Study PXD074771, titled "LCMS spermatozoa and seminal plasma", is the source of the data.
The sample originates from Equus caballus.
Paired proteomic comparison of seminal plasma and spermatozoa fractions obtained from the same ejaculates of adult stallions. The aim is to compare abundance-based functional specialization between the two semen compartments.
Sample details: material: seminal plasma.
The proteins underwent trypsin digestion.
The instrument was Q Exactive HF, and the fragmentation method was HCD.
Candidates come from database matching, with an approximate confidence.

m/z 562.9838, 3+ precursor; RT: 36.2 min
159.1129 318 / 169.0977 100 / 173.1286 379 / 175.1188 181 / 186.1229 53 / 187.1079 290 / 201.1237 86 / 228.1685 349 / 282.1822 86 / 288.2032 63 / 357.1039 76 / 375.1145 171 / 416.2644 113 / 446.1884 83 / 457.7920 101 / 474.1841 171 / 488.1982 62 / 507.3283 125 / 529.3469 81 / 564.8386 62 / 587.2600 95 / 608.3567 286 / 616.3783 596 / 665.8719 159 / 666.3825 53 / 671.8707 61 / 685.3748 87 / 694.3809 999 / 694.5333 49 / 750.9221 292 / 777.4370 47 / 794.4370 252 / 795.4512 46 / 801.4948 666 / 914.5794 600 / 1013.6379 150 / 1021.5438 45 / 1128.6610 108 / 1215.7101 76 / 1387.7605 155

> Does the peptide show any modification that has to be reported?
Yes, it bears carbamidomethylation on K10.

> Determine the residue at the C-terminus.
R, that is, arginine.

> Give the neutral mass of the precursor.
The m/z less the proton mass (1.00728), all multiplied by 3, is 1685.930 Da.

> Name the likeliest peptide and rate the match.
VSIGDSDVIK[Carbamidomethyl]SIQLR
Reliability: 90%

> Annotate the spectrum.
175.1188	y1
288.2032	y2
416.2644	y3
529.3469	y4
616.3783	y5
801.4948	y6
914.5794	y7
457.7920	y7²⁺
1013.6379	y8
507.3283	y8²⁺
1128.6610	y9
564.8386	y9²⁺
1215.7101	y10
608.3567	y10²⁺
665.8719	y11²⁺
1387.7605	y12
694.3809	y12²⁺
750.9221	y13²⁺
794.4370	y14²⁺
187.1079	b2
685.3748	y12-H2O²⁺
169.0977	b2-H2O
282.1822	b3-H2O
159.1129	a2
173.1286	int SI-CO
201.1237	int SI
375.1145	int GDSD

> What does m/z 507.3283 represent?
The annotation at m/z 507.3283 is y8²⁺, which stands for the last 8 residues (VIKSIQLR), charge 2+.